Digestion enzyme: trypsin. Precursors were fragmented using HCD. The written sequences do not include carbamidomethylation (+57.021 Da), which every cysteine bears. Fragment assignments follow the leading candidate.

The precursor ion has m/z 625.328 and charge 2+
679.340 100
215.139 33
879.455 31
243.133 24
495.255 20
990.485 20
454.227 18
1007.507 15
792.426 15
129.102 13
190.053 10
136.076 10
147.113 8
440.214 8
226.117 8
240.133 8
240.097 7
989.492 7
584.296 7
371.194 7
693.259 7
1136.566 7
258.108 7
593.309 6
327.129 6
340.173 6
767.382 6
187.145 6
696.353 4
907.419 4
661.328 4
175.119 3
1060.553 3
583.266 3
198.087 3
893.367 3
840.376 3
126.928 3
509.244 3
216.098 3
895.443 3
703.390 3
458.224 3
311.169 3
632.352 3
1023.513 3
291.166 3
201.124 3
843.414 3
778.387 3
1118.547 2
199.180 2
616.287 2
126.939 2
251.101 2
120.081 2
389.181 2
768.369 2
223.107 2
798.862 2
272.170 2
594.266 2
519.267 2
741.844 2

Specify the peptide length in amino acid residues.
It has 11 residues.

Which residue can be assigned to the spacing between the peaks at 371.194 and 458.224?
Taking the difference yields 87.030, in agreement with serine (S), residue mass 87.032.

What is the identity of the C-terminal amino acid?
That is lysine (K).

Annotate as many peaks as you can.
ion	m/z
y6	679.340
a2	215.139
y8	879.455
b2	243.133
y9-H2O(2+)	495.255
y9-NH3	990.485
y4	454.227
y9	1007.507
y7	792.426
y1-H2O	129.102
imm Y	136.076
y1	147.113
b4-H2O	440.214
int(PQ)	226.117
int(EQ-H2O)	240.097
b3	371.194
y10	1136.566
int(EQ)	258.108
y6(2+)	340.173
y6-H2O	661.328
int(QS-H2O)	198.087
int(QS)	216.098
b4	458.224
y3	291.166
int(SL)	201.124
y10-H2O	1118.547
int(PQY)	389.181

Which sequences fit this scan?
IEQSLPQYGSK
Reliability: 0.99
Other possibilities: none in contention

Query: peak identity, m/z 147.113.
Ion: y1. m/z: 147.113. Corresponds to the last residue (K), charge 1+.

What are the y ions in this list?
y1, y3, y4, y6, y7, y8, y9 and y10.

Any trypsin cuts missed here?
The peptide contains none.